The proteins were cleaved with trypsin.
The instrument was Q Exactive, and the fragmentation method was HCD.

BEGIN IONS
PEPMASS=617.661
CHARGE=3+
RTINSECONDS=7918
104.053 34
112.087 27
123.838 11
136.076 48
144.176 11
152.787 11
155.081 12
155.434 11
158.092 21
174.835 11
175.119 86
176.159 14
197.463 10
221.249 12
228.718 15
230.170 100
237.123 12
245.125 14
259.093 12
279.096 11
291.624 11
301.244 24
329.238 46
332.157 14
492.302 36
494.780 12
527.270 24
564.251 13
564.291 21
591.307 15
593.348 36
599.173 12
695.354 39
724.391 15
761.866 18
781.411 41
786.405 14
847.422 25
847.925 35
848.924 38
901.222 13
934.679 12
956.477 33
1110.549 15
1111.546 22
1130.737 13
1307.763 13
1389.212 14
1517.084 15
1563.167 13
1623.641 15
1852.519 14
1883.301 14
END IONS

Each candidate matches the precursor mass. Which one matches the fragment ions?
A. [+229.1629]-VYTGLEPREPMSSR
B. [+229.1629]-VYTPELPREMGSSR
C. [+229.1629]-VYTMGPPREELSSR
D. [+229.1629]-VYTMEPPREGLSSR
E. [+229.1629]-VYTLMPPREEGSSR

C
Matches among the b and y ions: 5 for A, 5 for B, 10 for C, 8 for D and 5 for E.

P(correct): 99%
Fragment annotation:
mz,ion
230.170,whole tag
175.119,y1
136.076,imm Y
329.238,b1
781.411,b5
695.354,b10^2+
492.302,b2
593.348,b3
104.053,imm M
956.477,y8-17
112.087,imm R-17
527.270,y9-17^2+
301.244,a1
564.291,y10^2+
158.092,y1-17
761.866,y13^2+
591.307,y5
1110.549,y10-17
724.391,b4
786.405,b12-18^2+
332.157,y3-17
245.125,y2-17
259.093,EE internal
155.081,GP internal